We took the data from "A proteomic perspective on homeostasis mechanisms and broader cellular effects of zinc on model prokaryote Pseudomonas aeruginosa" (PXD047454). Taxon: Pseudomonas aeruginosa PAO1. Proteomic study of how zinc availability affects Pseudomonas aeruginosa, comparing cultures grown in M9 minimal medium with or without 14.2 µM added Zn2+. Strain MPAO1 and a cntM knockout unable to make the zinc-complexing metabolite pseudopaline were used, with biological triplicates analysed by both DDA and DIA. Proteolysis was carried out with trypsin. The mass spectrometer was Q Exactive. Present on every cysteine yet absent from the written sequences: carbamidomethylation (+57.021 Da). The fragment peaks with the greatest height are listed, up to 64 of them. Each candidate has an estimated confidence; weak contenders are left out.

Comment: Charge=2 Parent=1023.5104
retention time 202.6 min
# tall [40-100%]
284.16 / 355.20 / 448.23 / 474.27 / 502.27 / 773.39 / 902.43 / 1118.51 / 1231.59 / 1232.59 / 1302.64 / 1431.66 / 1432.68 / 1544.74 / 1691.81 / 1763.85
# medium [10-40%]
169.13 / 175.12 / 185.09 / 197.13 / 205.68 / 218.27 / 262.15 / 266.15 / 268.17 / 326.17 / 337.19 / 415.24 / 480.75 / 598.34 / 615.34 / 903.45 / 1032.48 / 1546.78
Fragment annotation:
175.12 → y1
262.15 → y2
448.23 → y3
773.39 → y6
902.43 → y7
1118.51 → y9
1231.59 → y10
1302.64 → y11
1431.66 → y12
1544.74 → y13
1691.81 → y14
185.09 → b2
284.16 → b3
355.20 → b4
502.27 → b5
615.34 → b6
266.15 → b3-H2O
337.19 → b4-H2O
474.27 → a5
169.13 → internal-PV-CO
197.13 → internal-PV
268.17 → internal-PVA
326.17 → internal-PLD
1232.59 → y10 M+1
Suggested sequence: SPVAFLEALSEEPLDWSR
Probability correct: 0.99
Formula: C93H140N22O30
Monoisotopic mass: 2045.0106 Da
Mass error: -2.1 ppm
Share of listed intensity explained: 81%
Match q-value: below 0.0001
Neutral mass: 2045.006 Da